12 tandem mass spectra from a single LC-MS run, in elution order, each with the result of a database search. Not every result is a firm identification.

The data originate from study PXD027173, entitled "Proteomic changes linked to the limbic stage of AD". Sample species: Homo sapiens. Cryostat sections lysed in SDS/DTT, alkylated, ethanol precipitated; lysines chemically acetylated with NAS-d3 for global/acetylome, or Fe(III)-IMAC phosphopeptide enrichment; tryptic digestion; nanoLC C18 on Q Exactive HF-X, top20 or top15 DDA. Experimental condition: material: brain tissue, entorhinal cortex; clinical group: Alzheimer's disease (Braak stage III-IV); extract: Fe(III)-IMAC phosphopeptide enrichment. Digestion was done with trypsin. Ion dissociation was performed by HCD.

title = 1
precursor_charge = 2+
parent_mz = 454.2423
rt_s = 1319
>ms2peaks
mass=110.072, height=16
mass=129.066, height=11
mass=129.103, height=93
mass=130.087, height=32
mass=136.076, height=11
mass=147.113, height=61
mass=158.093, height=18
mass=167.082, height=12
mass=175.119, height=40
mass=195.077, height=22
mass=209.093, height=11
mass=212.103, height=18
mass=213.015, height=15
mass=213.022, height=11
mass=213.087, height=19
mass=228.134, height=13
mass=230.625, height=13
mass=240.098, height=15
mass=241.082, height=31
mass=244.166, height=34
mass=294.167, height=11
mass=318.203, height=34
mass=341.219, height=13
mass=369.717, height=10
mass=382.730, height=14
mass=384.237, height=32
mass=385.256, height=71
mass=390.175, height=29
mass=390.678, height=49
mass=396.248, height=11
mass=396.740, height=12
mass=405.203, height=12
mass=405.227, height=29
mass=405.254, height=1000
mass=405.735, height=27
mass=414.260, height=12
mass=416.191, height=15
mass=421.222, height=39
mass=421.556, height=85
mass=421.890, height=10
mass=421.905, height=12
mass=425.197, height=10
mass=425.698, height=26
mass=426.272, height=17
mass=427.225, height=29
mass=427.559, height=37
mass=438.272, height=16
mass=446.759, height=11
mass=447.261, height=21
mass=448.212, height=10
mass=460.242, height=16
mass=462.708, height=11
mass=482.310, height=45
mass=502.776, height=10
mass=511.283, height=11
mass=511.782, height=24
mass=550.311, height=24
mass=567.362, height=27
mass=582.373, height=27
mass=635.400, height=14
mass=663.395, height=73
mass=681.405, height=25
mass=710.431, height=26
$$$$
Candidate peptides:
#1 VQRPS[Phospho]LK: confident
Theoretical neutral mass: 906.4688 Da
Bond coverage: 3 of 6
Residues whose order the peaks leave open: V1-Q2, P4-L6
Ions assigned:
m/z 147.113: y1 +K
m/z 228.134: b2 +VQ
m/z 384.237: b3 +R
m/z 129.103: y1-H2O
m/z 130.087: y1-NH3
m/z 426.272: y4-H3PO4
m/z 582.373: y5-H3PO4
m/z 710.431: y6-H3PO4
m/z 550.311: b5-H3PO4
m/z 663.395: b6-H3PO4
m/z 405.254: parent-H3PO4 2+

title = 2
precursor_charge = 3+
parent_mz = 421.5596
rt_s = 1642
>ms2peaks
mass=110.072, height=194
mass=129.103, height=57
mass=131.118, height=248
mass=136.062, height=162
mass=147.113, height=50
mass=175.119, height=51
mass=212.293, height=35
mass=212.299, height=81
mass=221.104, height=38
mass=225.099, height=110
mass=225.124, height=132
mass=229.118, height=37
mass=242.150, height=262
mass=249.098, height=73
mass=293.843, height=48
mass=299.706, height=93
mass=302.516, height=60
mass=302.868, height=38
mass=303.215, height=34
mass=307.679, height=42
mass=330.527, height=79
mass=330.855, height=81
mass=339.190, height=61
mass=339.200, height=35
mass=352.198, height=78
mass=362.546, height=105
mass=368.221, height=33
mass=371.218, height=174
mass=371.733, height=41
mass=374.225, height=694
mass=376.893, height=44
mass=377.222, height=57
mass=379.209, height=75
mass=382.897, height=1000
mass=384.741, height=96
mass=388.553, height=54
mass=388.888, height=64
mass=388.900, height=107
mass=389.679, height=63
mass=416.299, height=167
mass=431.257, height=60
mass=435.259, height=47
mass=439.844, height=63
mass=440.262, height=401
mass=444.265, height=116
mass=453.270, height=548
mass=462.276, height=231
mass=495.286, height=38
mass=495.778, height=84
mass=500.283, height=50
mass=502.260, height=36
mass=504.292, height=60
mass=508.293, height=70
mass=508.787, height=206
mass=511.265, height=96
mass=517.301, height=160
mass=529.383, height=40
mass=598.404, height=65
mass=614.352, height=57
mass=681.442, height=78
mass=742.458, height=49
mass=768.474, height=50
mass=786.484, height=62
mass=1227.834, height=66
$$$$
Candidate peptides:
#1 LQHSTS[Phospho]ILRK: fairly confident
#2 LQHS[Phospho]TSILRK: doubtful
These differ only in where the modification sits.
Theoretical neutral mass: 1261.6544 Da
Bond coverage: 6 of 9
Residues whose order the peaks leave open: L1-Q2, S4-S6
Ions assigned under the best match:
m/z 147.113: y1 +K
m/z 303.215: y2 +R
m/z 416.299: y3 +L
m/z 529.383: y4 +I
m/z 511.265: y8 2+
m/z 242.150: b2 +LQ
m/z 379.209: b3 +H
m/z 129.103: y1-H2O
m/z 598.404: y5-H3PO4
m/z 299.706: y5-H3PO4 2+
m/z 786.484: y7-H3PO4
m/z 462.276: y8-H3PO4 2+
m/z 502.260: y8-H2O 2+
m/z 225.124: b2-NH3
m/z 388.900: parent-H3PO4 3+
m/z 110.072: H immonium

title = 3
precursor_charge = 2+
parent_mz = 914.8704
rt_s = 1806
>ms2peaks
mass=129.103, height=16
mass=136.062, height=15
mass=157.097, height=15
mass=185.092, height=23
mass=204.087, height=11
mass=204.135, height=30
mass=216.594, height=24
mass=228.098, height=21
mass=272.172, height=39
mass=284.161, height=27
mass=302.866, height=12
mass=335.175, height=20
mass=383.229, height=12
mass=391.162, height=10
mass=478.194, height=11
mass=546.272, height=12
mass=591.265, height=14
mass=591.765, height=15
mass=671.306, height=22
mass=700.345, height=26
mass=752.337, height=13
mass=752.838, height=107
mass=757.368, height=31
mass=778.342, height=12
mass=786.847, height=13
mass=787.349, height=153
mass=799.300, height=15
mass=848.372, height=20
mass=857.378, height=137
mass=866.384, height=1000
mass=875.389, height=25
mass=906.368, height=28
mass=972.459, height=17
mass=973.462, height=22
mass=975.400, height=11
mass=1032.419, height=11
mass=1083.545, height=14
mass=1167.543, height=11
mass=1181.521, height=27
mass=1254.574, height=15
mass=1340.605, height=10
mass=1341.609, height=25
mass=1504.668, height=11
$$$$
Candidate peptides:
#1 SAS[Phospho]YSSGHSQGPGPNMGK: leaning
#2 S[Phospho]ASYSSGHSQGPGPNMGK: doubtful
These differ only in where the modification sits.
Ions assigned under the best match:
m/z 204.135: y2 +GK
m/z 335.175: y3 +M
m/z 546.272: y5 +PN
m/z 700.345: y7 +PG
m/z 757.368: y8 +G
m/z 972.459: y10 +SQ
m/z 1340.605: y14
m/z 752.337: y15 2+ +Y
m/z 129.103: y1-H2O
m/z 786.847: y16-H3PO4 2+
m/z 228.098: b3-H3PO4
m/z 391.162: b4-H3PO4
m/z 478.194: b5-H3PO4

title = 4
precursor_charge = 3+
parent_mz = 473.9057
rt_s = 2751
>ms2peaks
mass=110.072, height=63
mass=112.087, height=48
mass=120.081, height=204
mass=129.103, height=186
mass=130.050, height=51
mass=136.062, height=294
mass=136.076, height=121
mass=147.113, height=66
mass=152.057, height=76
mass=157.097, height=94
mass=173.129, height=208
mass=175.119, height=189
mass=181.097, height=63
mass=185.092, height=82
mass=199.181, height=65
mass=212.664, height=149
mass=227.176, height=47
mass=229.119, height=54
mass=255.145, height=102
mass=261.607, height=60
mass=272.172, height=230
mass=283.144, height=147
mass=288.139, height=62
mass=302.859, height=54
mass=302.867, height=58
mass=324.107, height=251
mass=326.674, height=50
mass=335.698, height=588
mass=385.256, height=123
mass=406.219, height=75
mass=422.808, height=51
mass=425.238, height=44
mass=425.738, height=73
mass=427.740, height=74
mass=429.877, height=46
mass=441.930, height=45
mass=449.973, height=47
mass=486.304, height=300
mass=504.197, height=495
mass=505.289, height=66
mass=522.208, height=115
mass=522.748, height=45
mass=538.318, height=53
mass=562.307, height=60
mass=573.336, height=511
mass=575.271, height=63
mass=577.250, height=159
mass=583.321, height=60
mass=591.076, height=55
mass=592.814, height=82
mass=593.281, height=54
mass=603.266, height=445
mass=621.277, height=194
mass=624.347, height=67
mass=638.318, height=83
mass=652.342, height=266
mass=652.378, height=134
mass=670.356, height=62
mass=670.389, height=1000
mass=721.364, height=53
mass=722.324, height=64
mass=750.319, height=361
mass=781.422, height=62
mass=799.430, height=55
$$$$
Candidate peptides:
#1 RS[Phospho]PTVEPSTLPR: confident
Theoretical neutral mass: 1418.6919 Da
Bond coverage: 9 of 11
Residues whose order the peaks leave open: R1-S2, P3-T4
Ions assigned:
m/z 175.119: y1 +R
m/z 272.172: y2 +P
m/z 385.256: y3 +L
m/z 486.304: y4 +T
m/z 573.336: y5 +S
m/z 670.389: y6 +P
m/z 335.698: y6 2+
m/z 799.430: y7 +E
m/z 324.107: b2 +RS[Phospho]
m/z 522.208: b4 +PT
m/z 261.607: b4 2+
m/z 621.277: b5 +V
m/z 750.319: b6 +E
m/z 255.145: y2-NH3
m/z 652.378: y6-H2O
m/z 781.422: y7-H2O
m/z 583.321: y11-H3PO4 2+
m/z 504.197: b4-H2O
m/z 603.266: b5-H2O
m/z 652.342: b6-H3PO4
m/z 326.674: b6-H3PO4 2+
m/z 593.281: a5
m/z 722.324: a6
m/z 157.097: internal-PS-CO
m/z 185.092: internal-PS
m/z 229.119: internal-VE
m/z 112.087: R-NH3 immonium

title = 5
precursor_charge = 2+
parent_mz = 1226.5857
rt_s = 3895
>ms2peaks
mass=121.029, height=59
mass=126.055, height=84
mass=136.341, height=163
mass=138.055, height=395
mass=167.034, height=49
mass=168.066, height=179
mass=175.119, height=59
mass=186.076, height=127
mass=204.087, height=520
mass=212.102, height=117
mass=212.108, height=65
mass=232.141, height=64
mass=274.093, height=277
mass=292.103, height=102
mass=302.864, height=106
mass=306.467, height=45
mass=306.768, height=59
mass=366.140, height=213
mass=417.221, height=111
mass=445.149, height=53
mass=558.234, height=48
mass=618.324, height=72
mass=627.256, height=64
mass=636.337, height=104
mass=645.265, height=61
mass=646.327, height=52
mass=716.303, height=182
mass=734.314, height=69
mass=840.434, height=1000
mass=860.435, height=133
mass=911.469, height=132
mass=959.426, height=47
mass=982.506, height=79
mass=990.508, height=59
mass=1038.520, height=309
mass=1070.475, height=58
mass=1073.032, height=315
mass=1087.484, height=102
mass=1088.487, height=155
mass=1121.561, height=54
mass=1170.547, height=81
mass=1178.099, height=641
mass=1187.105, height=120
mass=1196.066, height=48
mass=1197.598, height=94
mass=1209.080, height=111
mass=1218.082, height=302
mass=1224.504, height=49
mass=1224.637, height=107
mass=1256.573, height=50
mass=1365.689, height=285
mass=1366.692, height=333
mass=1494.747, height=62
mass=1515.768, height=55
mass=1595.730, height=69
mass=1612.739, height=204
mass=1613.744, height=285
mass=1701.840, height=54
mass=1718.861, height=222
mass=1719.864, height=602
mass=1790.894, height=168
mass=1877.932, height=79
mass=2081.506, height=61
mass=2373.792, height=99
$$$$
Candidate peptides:
#1 LPS[Phospho]PTSAPQQPASQAAPPTQGQGR: fairly confident
#2 LPSPT[Phospho]SAPQQPASQAAPPTQGQGR: doubtful
These differ only in where the modification sits.
Theoretical neutral mass: 2451.1544 Da
Bond coverage: 11 of 23
Residues whose order the peaks leave open: L1-A7, P8-Q9, P11-A12, S13-Q14, T19-Q20, G21-Q22
Ions assigned under the best match:
m/z 175.119: y1 +R
m/z 232.141: y2 +G
m/z 417.221: y4 +GQ
m/z 646.327: y6 +TQ
m/z 840.434: y8 +PP
m/z 911.469: y9 +A
m/z 982.506: y10 +A
m/z 1197.598: y12 +SQ
m/z 1365.689: y14 +PA
m/z 1718.861: y17 +PQQ
m/z 734.314: b7
m/z 959.426: b9 +PQ
m/z 1087.484: b10 +Q
m/z 1612.739: b16
m/z 1701.840: y17-NH3
m/z 558.234: b5-H2O
m/z 645.265: b6-H2O
m/z 636.337: b7-H3PO4
m/z 716.303: b7-H2O
m/z 1218.082: parent-NH3 2+
m/z 1366.692: y14 isotope
m/z 1613.744: b16 isotope

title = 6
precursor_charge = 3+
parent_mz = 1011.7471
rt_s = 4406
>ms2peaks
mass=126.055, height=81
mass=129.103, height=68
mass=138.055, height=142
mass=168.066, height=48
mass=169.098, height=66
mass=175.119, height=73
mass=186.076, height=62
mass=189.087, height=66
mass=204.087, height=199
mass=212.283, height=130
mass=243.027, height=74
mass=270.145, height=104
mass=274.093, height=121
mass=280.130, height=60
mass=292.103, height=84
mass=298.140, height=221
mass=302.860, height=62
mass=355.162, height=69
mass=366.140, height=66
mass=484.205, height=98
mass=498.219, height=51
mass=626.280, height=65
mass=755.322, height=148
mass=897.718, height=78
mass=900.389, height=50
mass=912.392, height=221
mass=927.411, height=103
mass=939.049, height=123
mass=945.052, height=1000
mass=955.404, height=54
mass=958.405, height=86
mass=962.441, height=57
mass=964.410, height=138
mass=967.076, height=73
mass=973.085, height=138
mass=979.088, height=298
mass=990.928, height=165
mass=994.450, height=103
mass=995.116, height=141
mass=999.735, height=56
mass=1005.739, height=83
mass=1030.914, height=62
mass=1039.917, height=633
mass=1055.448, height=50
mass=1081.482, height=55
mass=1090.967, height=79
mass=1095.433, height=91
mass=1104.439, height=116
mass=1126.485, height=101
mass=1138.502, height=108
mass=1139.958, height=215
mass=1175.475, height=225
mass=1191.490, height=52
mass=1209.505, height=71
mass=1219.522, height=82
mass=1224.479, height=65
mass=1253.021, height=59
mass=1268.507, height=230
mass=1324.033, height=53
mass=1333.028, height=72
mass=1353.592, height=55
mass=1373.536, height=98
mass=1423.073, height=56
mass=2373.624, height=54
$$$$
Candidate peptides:
#1 TSVGSSSSDEY[Phospho]KQEDSQGSGEEEDFIR: doubtful
#2 TSVGSS[Phospho]SSDEYKQEDSQGSGEEEDFIR: doubtful
#3 TSVGSSS[Phospho]SDEYKQEDSQGSGEEEDFIR: doubtful
#4 TSVGS[Phospho]SSSDEYKQEDSQGSGEEEDFIR: doubtful
These differ only in where the modification sits.
Ions assigned under the best match:
m/z 175.119: y1 +R
m/z 994.450: y8
m/z 1081.482: y9 +S
m/z 1138.502: y10 +G
m/z 1353.592: y12 +SQ
m/z 927.411: y16 2+
m/z 1423.073: y25 2+
m/z 189.087: b2 +TS
m/z 1039.917: y17-H2O 2+
m/z 1104.439: y18-H2O 2+
m/z 270.145: b3-H2O
m/z 979.088: parent-H3PO4 3+
m/z 1005.739: parent-H2O 3+

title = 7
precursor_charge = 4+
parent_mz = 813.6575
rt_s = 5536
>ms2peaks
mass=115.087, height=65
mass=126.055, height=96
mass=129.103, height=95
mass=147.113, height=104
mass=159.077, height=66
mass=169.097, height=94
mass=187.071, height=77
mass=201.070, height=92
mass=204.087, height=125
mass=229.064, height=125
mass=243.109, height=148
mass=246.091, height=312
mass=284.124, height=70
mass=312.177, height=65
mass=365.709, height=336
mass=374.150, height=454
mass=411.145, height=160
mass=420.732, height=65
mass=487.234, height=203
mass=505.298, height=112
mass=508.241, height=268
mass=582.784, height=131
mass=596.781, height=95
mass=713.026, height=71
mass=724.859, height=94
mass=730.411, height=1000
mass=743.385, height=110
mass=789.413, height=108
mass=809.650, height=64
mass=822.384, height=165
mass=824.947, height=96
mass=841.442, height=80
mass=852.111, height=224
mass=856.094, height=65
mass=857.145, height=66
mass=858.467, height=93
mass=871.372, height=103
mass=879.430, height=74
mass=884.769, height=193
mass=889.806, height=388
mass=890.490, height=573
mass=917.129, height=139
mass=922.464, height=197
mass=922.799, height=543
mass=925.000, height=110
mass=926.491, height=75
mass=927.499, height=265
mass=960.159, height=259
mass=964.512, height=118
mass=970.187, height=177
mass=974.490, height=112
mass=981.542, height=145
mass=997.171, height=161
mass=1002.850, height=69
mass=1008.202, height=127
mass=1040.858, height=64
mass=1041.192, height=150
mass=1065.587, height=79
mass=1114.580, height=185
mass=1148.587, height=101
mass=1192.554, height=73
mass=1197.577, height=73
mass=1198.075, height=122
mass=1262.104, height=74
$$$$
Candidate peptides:
#1 MNQLLSRT[Phospho]PALS[Phospho]PQRPLTTQQPQSGTLK: tentative
#2 MNQLLS[Phospho]RTPALS[Phospho]PQRPLTTQQPQSGTLK: tentative
These differ only in where the modification sits.
Ions assigned under the best match:
m/z 147.113: y1 +K
m/z 505.298: y5
m/z 730.411: y7 +PQ
m/z 365.709: y7 2+
m/z 858.467: y8 +Q
m/z 890.490: y16 2+
m/z 1114.580: y20 2+
m/z 743.385: y20 3+
m/z 884.769: y23 3+ +SRT[Phospho]
m/z 922.464: y24 3+ +L
m/z 960.159: y25 3+ +L
m/z 1002.850: y26 3+ +Q
m/z 1040.858: y27 3+ +N
m/z 246.091: b2 +MN
m/z 374.150: b3 +Q
m/z 487.234: b4 +L
m/z 1192.554: b10
m/z 596.781: b10 2+
m/z 1197.577: b20 2+
m/z 129.103: y1-H2O
m/z 841.442: y8-NH3
m/z 420.732: y8-H2O 2+
m/z 925.000: y17-H3PO4 2+
m/z 981.542: y18-H3PO4 2+
m/z 1065.587: y20-H3PO4 2+
m/z 229.064: b2-NH3
m/z 926.491: b8-H3PO4
m/z 1148.587: b20-H3PO4 2+
m/z 159.077: internal-GT
m/z 169.097: internal-PA
m/z 243.109: internal-NQ
m/z 922.799: y24 3+ isotope
m/z 1041.192: y27 3+ isotope
m/z 1198.075: b20 2+ isotope

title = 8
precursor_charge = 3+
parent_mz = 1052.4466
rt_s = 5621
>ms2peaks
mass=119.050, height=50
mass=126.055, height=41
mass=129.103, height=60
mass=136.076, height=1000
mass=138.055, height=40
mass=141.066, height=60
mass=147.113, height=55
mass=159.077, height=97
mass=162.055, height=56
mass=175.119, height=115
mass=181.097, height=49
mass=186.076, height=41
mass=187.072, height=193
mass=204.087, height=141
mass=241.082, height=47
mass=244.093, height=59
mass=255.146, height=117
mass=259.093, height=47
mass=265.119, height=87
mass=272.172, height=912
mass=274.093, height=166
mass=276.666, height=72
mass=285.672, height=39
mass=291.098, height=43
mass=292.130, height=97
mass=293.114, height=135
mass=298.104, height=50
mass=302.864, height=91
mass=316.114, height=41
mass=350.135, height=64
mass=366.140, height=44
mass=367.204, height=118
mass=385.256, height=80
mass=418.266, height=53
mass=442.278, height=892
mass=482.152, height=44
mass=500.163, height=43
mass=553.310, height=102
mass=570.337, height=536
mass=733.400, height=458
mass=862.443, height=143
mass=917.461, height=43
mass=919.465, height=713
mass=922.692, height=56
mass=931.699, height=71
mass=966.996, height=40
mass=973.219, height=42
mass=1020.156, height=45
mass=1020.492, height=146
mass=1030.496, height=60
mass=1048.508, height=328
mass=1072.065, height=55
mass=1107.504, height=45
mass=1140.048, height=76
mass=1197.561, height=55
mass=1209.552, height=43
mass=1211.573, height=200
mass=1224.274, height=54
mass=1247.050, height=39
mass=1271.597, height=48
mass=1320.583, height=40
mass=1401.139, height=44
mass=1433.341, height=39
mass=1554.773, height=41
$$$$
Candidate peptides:
#1 EEDGSFDYSDEDNKPLQGS[Phospho]QTSLDGTIK: tentative
#2 EEDGS[Phospho]FDYSDEDNKPLQGSQTSLDGTIK: doubtful
#3 EEDGSFDY[Phospho]SDEDNKPLQGSQTSLDGTIK: doubtful
These differ only in where the modification sits.
Ions assigned under the best match:
m/z 147.113: y1 +K
m/z 418.266: y4 +GTI
m/z 367.204: y7 2+ +SLD
m/z 259.093: b2 +EE
m/z 129.103: y1-H2O
m/z 241.082: b2-H2O
m/z 500.163: b5-H2O
m/z 292.130: internal-GSF
m/z 350.135: internal-SFD
m/z 136.076: Y immonium

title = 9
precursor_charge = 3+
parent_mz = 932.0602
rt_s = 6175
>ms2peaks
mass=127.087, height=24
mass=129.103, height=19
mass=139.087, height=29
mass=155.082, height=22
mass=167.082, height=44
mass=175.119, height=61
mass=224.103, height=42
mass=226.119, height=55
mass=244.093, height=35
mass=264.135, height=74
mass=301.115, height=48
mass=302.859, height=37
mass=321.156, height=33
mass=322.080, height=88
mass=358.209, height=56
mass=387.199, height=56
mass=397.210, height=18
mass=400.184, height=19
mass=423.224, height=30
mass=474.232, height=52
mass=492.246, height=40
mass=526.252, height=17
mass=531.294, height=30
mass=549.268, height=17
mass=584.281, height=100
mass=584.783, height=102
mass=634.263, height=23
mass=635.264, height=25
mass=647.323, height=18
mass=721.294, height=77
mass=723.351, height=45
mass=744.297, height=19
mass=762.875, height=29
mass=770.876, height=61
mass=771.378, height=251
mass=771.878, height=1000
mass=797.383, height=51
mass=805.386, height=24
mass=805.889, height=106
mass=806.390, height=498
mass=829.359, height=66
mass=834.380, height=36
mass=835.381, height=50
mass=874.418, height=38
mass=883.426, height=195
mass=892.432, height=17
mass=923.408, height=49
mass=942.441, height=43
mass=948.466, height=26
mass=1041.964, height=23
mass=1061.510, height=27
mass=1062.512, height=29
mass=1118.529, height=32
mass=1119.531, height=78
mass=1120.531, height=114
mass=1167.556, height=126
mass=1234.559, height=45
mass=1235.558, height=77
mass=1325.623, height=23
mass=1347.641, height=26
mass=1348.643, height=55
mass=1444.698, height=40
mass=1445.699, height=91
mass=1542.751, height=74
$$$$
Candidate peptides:
#1 NEGVAGS[Phospho]PC[Carbamidomethyl]GSLMEGTPQISSEESYK: leaning
#2 NEGVAGSPC[Carbamidomethyl]GS[Phospho]LMEGTPQISSEESYK: doubtful
These differ only in where the modification sits.
Ions assigned under the best match:
m/z 397.210: y3 +SYK
m/z 526.252: y4 +E
m/z 829.359: y7 +SSE
m/z 942.441: y8 +I
m/z 1167.556: y10 +PQ
m/z 584.281: y10 2+
m/z 1325.623: y12 +GT
m/z 244.093: b2 +NE
m/z 301.115: b3 +G
m/z 400.184: b4 +V
m/z 129.103: y1-H2O
m/z 1041.964: y19-NH3 2+
m/z 584.783: y10 2+ isotope

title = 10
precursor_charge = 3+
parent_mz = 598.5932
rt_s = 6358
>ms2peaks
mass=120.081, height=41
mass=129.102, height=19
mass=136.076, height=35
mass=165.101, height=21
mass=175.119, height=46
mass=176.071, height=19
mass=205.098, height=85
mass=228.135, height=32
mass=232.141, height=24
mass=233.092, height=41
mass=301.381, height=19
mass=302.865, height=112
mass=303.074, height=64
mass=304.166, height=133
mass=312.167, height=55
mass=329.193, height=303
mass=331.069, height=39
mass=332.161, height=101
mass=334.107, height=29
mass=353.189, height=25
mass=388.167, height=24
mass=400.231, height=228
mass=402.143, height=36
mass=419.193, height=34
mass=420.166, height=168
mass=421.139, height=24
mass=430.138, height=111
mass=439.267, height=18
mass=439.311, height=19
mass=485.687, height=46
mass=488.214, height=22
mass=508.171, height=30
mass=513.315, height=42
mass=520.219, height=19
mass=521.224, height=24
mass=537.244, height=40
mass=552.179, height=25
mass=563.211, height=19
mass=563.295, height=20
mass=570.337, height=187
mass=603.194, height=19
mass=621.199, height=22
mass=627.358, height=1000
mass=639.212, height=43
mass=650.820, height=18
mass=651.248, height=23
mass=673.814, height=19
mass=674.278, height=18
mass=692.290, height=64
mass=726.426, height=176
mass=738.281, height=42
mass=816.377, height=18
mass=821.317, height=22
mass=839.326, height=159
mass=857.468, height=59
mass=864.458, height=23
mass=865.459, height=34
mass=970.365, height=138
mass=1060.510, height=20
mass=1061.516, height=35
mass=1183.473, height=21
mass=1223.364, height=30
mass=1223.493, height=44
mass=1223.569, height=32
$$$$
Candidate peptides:
#1 S[Phospho]YVSSGEM[Oxidation]MVGGLAPGR: confident
Theoretical neutral mass: 1792.7525 Da
Bond coverage: 11 of 16
Residues whose order the peaks leave open: S1-Y2, S4-M8
Ions assigned:
m/z 175.119: y1 +R
m/z 232.141: y2 +G
m/z 329.193: y3 +P
m/z 165.101: y3 2+
m/z 400.231: y4 +A
m/z 513.315: y5 +L
m/z 570.337: y6 +G
m/z 627.358: y7 +G
m/z 726.426: y8 +V
m/z 857.468: y9 +M
m/z 331.069: b2 +S[Phospho]Y
m/z 430.138: b3 +V
m/z 312.167: y3-NH3
m/z 673.814: y14-H2O 2+
m/z 233.092: b2-H3PO4
m/z 332.161: b3-H3PO4
m/z 419.193: b4-H3PO4
m/z 692.290: b7-H3PO4
m/z 839.326: b8-H3PO4
m/z 970.365: b9-H3PO4
m/z 1183.473: b12-H3PO4
m/z 303.074: a2
m/z 402.143: a3
m/z 228.135: internal-GGL
m/z 334.107: internal-GEM[Oxidation]
m/z 421.139: internal-SGEM[Oxidation]
m/z 136.076: Y immonium

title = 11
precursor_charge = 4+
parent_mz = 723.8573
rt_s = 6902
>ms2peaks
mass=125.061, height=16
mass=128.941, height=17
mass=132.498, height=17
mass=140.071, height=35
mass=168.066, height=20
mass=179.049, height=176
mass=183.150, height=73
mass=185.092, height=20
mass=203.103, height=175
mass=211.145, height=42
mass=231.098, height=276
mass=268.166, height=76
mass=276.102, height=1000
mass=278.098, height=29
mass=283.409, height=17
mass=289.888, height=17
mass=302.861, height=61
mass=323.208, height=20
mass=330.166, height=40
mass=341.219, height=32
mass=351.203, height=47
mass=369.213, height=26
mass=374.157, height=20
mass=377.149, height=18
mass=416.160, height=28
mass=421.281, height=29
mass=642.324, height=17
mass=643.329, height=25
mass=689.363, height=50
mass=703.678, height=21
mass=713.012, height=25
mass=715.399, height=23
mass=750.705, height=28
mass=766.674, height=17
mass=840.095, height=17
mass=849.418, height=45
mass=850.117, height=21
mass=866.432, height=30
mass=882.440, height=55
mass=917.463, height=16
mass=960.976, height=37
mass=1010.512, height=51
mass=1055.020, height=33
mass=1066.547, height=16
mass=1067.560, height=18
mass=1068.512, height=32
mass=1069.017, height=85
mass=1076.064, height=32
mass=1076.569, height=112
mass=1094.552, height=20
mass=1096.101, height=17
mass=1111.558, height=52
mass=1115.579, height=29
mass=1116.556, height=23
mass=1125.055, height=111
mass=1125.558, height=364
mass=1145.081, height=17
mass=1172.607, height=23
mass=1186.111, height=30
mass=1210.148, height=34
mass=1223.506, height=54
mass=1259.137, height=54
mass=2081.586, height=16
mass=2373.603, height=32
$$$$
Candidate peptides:
#1 TEVSSSIYFHKPRES[Phospho]PPLLPLGTPC[Carbamidomethyl]: tentative
#2 TEVSSS[Phospho]IYFHKPRESPPLLPLGTPC[Carbamidomethyl]: doubtful
#3 TEVS[Phospho]SSIYFHKPRESPPLLPLGTPC[Carbamidomethyl]: doubtful
#4 TEVSS[Phospho]SIYFHKPRESPPLLPLGTPC[Carbamidomethyl]: doubtful
These differ only in where the modification sits.
Ions assigned under the best match:
m/z 179.049: y1 +C[Carbamidomethyl]
m/z 276.102: y2 +P
m/z 377.149: y3 +T
m/z 231.098: b2 +TE
m/z 330.166: b3 +V
m/z 1068.512: b18 2+
m/z 1125.055: b19 2+ +L
m/z 416.160: y4-H2O
m/z 1076.064: b19-H3PO4 2+
m/z 203.103: a2
m/z 183.150: internal-PL-CO
m/z 211.145: internal-PL
m/z 268.166: internal-PLG
m/z 369.213: internal-PLGT
m/z 421.281: internal-PPLL

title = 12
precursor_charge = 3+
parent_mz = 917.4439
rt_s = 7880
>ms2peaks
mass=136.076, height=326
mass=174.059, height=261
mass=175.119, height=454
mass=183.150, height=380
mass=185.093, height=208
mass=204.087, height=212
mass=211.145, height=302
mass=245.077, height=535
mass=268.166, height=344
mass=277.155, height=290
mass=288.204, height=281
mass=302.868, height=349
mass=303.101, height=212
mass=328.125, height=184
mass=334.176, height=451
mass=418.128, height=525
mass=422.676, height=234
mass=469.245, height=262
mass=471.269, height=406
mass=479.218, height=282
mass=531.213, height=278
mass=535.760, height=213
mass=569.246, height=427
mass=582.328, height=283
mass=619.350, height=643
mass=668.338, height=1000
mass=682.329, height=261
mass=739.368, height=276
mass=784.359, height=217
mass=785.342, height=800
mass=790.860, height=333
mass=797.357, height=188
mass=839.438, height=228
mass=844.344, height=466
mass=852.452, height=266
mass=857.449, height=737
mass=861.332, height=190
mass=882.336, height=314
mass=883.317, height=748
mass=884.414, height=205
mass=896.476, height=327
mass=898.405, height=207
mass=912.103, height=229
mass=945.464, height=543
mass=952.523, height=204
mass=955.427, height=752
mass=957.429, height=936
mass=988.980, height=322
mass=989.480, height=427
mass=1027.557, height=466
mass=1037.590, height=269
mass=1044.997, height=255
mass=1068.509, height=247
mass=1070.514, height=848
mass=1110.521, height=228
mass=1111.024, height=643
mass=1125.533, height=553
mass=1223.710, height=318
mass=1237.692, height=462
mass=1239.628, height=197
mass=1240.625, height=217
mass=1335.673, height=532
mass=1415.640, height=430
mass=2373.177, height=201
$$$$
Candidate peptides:
#1 SPGGSSGGEGALIGSGGSPLGLGTDIGGS[Phospho]IR: fairly confident
Theoretical neutral mass: 2749.2920 Da
Bond coverage: 14 of 30
Residues whose order the peaks leave open: S1-P2, G3-A11, G14-S18, P19-L20, G27-S29
Ions assigned:
m/z 175.119: y1 +R
m/z 288.204: y2 +I
m/z 569.246: y5 +GGS[Phospho]
m/z 682.329: y6 +I
m/z 797.357: y7 +D
m/z 898.405: y8 +T
m/z 955.427: y9 +G
m/z 1068.509: y10 +L
m/z 1125.533: y11 +G
m/z 1335.673: y13 +PL
m/z 668.338: y13 2+
m/z 185.093: b2 +SP
m/z 844.344: b11
m/z 957.429: b12 +L
m/z 1070.514: b13 +I
m/z 1415.640: b18
m/z 471.269: y5-H3PO4
m/z 857.449: y9-H3PO4
m/z 1027.557: y11-H3PO4
m/z 1237.692: y13-H3PO4
m/z 619.350: y13-H3PO4 2+
m/z 183.150: internal-PL-CO
m/z 211.145: internal-PL
m/z 268.166: internal-PLG